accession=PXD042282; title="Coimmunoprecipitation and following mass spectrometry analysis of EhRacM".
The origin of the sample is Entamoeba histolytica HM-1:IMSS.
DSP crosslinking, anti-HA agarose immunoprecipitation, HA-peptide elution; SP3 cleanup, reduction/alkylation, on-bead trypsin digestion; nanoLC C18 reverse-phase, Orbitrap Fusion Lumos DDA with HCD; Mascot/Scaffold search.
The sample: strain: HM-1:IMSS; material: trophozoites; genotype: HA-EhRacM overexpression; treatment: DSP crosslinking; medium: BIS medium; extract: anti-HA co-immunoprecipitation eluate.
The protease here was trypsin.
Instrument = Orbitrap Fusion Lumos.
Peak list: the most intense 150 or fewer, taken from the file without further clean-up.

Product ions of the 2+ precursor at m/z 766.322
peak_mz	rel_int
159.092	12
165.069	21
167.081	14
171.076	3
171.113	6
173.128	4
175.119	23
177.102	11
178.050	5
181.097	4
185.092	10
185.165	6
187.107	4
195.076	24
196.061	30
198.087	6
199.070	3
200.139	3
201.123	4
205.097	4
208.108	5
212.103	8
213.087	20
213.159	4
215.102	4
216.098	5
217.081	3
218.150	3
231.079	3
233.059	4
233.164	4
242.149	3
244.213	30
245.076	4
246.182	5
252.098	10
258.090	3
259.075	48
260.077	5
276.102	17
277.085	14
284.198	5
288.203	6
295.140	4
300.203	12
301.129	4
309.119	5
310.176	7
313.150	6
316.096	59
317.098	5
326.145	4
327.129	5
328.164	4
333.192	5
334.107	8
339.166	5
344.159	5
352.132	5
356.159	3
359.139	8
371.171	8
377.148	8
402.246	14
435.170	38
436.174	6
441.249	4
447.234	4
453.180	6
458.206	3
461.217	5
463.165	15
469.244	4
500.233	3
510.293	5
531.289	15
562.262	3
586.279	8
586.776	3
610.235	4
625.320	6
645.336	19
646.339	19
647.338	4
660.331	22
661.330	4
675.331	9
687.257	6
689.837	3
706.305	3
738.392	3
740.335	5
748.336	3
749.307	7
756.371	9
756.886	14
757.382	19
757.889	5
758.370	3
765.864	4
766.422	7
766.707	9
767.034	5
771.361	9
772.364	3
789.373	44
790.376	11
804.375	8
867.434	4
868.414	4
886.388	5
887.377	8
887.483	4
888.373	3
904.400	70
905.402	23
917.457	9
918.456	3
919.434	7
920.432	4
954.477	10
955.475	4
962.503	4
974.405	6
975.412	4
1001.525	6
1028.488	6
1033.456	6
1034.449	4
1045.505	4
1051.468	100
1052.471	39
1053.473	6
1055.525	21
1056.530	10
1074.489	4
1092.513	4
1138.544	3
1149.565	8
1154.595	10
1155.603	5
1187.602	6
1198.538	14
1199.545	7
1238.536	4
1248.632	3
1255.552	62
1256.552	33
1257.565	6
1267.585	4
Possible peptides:
  EM[+15.9949]GFFDEEENLR, 99%
Modifications: oxidation on M2; Share of listed intensity explained: 49%; Bonds covered: 10 of 11; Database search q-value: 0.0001; Protein: Ubiquitin-like protein (EHI_022980, C4LUL1); Protein positions: 294-305; Protein's organism: Entamoeba histolytica; Measured neutral mass: 1530.629 Da
Ions assigned:
175.119  y1
288.203  y2
402.246  y3
531.289  y4
660.331  y5
789.373  y6
904.400  y7
1051.468  y8
1198.538  y9
1255.552  y10
277.085  b2
334.107  b3
771.361  y6-H2O
886.388  y7-H2O
887.377  y7-NH3
1033.456  y8-H2O
1238.536  y10-NH3
213.087  b2-CH4SO
259.075  b2-H2O
316.096  b3-H2O
463.165  b4-H2O
610.235  b5-H2O
177.102  internal-GF-CO
205.097  internal-GF
217.081  internal-DE-CO
245.076  internal-DE
352.132  internal-M[+15.9949]GF
260.077  b2-H2O M+1
317.098  b3-H2O M+1
661.330  y5 M+1
772.364  y6-H2O M+1
790.376  y6 M+1
888.373  y7-NH3 M+1
905.402  y7 M+1
1052.471  y8 M+1
1053.473  y8 M+2
1199.545  y9 M+1
1256.552  y10 M+1
1257.565  y10 M+2
Likely interfering peptide: M[+15.9949]QTVTSEIDSIYK [z=2] - b2 276.102, y2 310.176, b3 377.148, y4 510.293, y5 625.320, y8 954.477, y9 1055.525, y10 1154.595